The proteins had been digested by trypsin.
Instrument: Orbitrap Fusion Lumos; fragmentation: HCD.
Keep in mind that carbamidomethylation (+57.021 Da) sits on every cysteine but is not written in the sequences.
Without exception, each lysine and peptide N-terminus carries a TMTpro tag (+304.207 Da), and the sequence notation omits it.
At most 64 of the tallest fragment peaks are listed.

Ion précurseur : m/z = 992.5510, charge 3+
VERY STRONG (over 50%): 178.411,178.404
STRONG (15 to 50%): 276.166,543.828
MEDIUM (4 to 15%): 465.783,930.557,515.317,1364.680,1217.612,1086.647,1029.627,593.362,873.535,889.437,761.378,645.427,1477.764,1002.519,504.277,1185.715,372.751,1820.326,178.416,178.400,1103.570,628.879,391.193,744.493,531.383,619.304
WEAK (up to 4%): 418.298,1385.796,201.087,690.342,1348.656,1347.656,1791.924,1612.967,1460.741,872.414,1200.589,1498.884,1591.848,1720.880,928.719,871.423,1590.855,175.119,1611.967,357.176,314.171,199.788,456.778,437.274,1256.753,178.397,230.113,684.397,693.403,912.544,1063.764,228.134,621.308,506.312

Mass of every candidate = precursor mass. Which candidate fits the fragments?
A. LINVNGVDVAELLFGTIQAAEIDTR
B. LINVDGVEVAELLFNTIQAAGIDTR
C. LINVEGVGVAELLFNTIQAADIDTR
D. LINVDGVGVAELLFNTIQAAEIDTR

It's C: LINVEGVGVAELLFNTIQAADIDTR.

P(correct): 99%
Peak annotations: 175.119 (y1), 201.087 (internal AE), 228.134 (internal IN), 276.166 (y2), 314.171 (internal AEL), 357.176 (internal GVAE), 391.193 (y3), 418.298 (b1), 504.277 (y4), 531.383 (b2), 619.304 (y5), 645.427 (b3), 690.342 (y6), 744.493 (b4), 761.378 (y7), 871.423 (y8-H2O), 872.414 (y8-NH3), 873.535 (b5), 889.437 (y8), 912.544 (b6-H2O), 930.557 (b6), 1002.519 (y9), 1029.627 (b7), 1086.647 (b8), 1103.570 (y10), 1185.715 (b9), 1200.589 (y11-NH3), 1217.612 (y11), 1256.753 (b10), 1347.656 (y12-NH3), 1348.656 (y12-NH3+i), 1364.680 (y12), 1385.796 (b11), 1460.741 (y13-NH3), 1477.764 (y13), 1498.884 (b12), 1590.855 (y14), 1591.848 (y14+i), 1611.967 (b13), 1612.967 (b13+i)